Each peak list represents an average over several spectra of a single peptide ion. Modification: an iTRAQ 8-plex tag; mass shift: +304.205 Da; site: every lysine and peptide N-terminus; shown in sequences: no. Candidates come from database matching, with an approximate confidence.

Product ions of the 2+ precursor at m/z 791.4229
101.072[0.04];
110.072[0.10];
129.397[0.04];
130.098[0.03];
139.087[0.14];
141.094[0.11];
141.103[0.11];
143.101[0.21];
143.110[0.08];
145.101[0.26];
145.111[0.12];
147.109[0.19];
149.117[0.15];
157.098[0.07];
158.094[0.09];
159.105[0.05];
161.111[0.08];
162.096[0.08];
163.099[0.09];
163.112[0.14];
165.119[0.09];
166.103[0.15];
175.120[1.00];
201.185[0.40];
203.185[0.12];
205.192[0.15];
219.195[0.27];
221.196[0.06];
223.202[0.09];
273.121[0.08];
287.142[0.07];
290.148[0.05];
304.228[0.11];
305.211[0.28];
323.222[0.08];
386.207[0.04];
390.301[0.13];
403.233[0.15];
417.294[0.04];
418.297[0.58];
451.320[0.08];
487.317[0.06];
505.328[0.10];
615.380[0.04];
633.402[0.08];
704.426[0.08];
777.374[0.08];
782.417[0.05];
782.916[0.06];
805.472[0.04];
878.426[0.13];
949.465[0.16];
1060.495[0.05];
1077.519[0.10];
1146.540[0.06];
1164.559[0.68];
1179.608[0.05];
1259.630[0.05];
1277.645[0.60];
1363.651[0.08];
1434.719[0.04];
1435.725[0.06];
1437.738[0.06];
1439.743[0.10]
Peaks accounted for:
- 101.072: imm Q
- 158.094: y1-NH3
- 175.120: y1
- 273.121: y2-NH3
- 290.148: y2
- 305.211: tag ion
- 386.207: y3-NH3
- 390.301: a1
- 403.233: y3
- 418.297: b1
- 487.317: b2-H2O
- 505.328: b2
- 615.380: b3-H2O
- 633.402: b3
- 704.426: b4
- 777.374: y7
- 782.417: prec-H2O^2
- 782.916: prec-NH3^2
- 805.472: b5
- 878.426: y8
- 949.465: y9
- 1060.495: y10-NH3
- 1077.519: y10
- 1146.540: y11-H2O
- 1164.559: y11
- 1179.608: b9
Top candidate: ISQATGSTEIDR
Probability correct: 0.99
PTMs: only the fixed ones
Monoisotopic mass: 1580.8313 Da
Protein: Outer membrane protein assembly factor BamB (bamB, P77774)
Location: 232-243
Taxon: Escherichia coli
Order taken from the database: G6-E9

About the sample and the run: The sample derives from Escherichia coli. Ions fragmented via HCD.